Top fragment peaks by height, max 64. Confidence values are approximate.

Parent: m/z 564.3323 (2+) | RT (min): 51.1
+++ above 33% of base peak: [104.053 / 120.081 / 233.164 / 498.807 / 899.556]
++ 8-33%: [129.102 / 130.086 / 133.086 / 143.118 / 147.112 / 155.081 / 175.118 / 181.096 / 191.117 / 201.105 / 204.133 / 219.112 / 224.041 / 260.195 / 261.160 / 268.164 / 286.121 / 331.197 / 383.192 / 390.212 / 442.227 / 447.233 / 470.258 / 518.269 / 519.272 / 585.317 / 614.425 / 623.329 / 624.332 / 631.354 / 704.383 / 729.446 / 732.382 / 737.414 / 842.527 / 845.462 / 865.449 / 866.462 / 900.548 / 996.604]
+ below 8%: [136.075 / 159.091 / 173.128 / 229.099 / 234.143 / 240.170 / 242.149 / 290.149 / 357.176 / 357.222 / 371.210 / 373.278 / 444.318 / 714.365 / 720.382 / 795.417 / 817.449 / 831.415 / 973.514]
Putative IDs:
1. MPGIDGLALLK | 90%
Formula: C51H90N12O14S; Monoisotopic mass: 1126.6420 Da; Cleavages seen: 9 of 10; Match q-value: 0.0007; Neutral mass: 1126.650 Da; Stretches of unproven order: G6-L7
Ion assignments: 104.053 is Imm-M | 129.102 is y1-H2O+ | 130.086 is y1-NH3+ | 147.112 is y1+ | 201.105 is a2+ | 229.099 is b2+ | 242.149 is internal GLA | 260.195 is y2+ | 268.164 is internal PGI | 286.121 is b3+ | 357.176 is internal DGLA | 373.278 is y3+ | 383.192 is internal PGID | 444.318 is y4+ | 498.807 is y10++ | 614.425 is y6+ | 729.446 is y7+ | 842.527 is y8+ | 899.556 is y9+ | 996.604 is y10+
Likely interfering peptide: LFAYLAGWGK (2+), giving 204.133 is y2+ | 261.160 is b2+ | 390.212 is y3+ | 447.233 is y4+ | 518.269 is y5+ | 631.354 is y6+ | 865.449 is y8+

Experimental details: The digesting enzyme was trypsin. Mass spectrometer: Q Exactive HF.